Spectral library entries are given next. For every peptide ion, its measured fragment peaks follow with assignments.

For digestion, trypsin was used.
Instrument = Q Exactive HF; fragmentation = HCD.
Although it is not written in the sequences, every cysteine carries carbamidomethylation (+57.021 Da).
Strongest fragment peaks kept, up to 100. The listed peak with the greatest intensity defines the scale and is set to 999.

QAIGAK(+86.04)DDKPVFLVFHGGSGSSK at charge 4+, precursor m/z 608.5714
* [579.272, 999] = y(7)
* [707.032, 812] = y(20)^3
* [709.875, 618] = y(14)^2
* [604.067, 615] = precursor-H2O^4
* [863.401, 610] = y(9)
* [604.318, 599] = precursor-NH3^4
* [716.333, 582] = y(8)
* [358.670, 488] = y(8)^2
* [200.103, 307] = b(2)
* [432.204, 291] = y(9)^2
* [353.181, 290] = b(4)-NH3
* [172.108, 283] = a(2)
* [268.165, 282]
* [155.081, 277]
* [664.346, 275] = y(18)^3
* [296.161, 273] = b(3)-NH3
* [182.092, 243] = b(2)-H2O
* [752.390, 240] = b(7)-H2O
* [611.815, 224] = y(12)^2
* [867.421, 209] = b(8)-H2O
* [170.118, 205]
* [957.554, 192]
* [522.252, 191] = y(6)
* [169.133, 186] = int(PV-CO)
* [744.724, 183] = y(21)^3
* [962.465, 180] = y(10)
* [479.283, 178]
* [747.422, 174]
* [197.128, 172] = int(PV)
* [684.314, 169]
* [300.930, 162]
* [889.448, 162]
* [183.076, 157] = b(2)-NH3
* [187.144, 154]
* [688.022, 142] = y(19)^3
* [344.197, 140] = int(PVF)
* [683.315, 136]
* [637.367, 133] = b(6)-H2O
* [343.198, 130] = int(GAK(+86.04))
* [473.586, 126] = y(14)^3
* [154.097, 123]
* [538.281, 120] = y(11)^2
* [183.149, 117]
* [996.514, 114]
* [457.280, 111] = int(PVFL)
* [226.119, 108]
* [295.176, 108] = b(3)-H2O
* [481.739, 108] = y(10)^2
* [423.234, 107] = b(5)-H2O
* [244.129, 102] = int(DK)
* [774.420, 101] = y(15)^2 isotope
* [701.696, 99]
* [746.417, 99]
* [1256.680, 97]
* [313.186, 97] = b(3)
* [1075.543, 96] = y(11)
* [1157.616, 96]
* [771.413, 96]
* [516.618, 94]
* [170.093, 93]
* [773.923, 89] = y(15)^2
* [360.228, 89] = int(VFL)
* [234.144, 86] = y(2)
* [285.134, 84] = int(FH)
* [703.329, 82]
* [995.513, 82] = b(9)-H2O
* [956.556, 80]
* [551.290, 80]
* [775.929, 79] = b(14)-H2O^2
* [849.965, 77] = b(15)-NH3^2
* [554.961, 75] = y(16)^3 isotope
* [686.332, 74]
* [458.224, 73] = int(GAK(+86.04)D)
* [239.094, 73]
* [414.686, 72]
* [861.509, 72]
* [1044.523, 71]
* [726.397, 70] = b(13)-H2O^2
* [554.627, 67] = y(16)^3
* [502.212, 66]
* [1403.742, 66]
* [868.413, 65]
* [805.753, 65]
* [702.334, 64]
* [211.144, 63]
* [171.113, 63] = int(IG)
* [501.205, 62]
* [658.679, 62]
* [1222.615, 61] = y(12)
* [561.261, 61] = y(7)-H2O
* [814.425, 60]
* [776.716, 60]
* [888.946, 59] = y(17)^2
* [847.380, 58]
* [261.159, 58] = int(FL)
* [579.817, 58]
* [237.135, 57]
* [330.166, 56] = int(K(+86.04)D)
* [831.934, 56]
* [233.165, 55] = int(FL-CO)
Est. probability: 0.90